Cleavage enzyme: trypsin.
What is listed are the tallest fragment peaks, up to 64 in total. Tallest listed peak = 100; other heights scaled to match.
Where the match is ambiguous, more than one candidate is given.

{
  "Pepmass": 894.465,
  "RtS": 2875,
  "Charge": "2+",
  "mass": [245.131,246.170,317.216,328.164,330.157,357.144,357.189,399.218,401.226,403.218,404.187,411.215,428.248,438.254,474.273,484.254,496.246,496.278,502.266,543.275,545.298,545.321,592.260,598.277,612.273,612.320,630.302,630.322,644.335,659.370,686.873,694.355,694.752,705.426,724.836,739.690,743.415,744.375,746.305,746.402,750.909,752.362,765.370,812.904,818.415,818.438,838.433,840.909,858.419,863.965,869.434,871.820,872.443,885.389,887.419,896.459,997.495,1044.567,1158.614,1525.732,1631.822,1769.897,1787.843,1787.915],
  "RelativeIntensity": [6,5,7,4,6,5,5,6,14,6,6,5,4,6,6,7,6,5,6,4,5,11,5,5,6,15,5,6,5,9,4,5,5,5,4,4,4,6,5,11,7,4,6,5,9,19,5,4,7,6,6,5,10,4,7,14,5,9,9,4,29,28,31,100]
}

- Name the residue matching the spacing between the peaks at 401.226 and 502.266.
  The observed gap, 101.040, agrees with the residue mass of threonine (T), 101.048.

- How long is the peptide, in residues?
  Residue count: 17.

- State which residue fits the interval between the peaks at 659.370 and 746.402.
  Here the gap is 87.032, a match for serine (S) with its residue mass of 87.032.

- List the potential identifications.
  GVMLTQNNLASNVEAVK
Posterior probability: 0.99

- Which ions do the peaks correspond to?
  317.216 -> y3, 401.226 -> b4, 428.248 -> y4-H2O, 474.273 -> a5, 484.254 -> b5-H2O, 502.266 -> b5, 545.321 -> y5, 612.320 -> b6-H2O, 630.322 -> b6, 659.370 -> y6, 694.355 -> y13 2+, 744.375 -> b7, 746.402 -> y7, 750.909 -> y14 2+, 858.419 -> b8, 1044.567 -> y10, 1158.614 -> y11, 1525.732 -> b15-NH3, 1631.822 -> y15, 1787.915 -> parent

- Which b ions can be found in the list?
  b4, b5, b6, b7 and b8.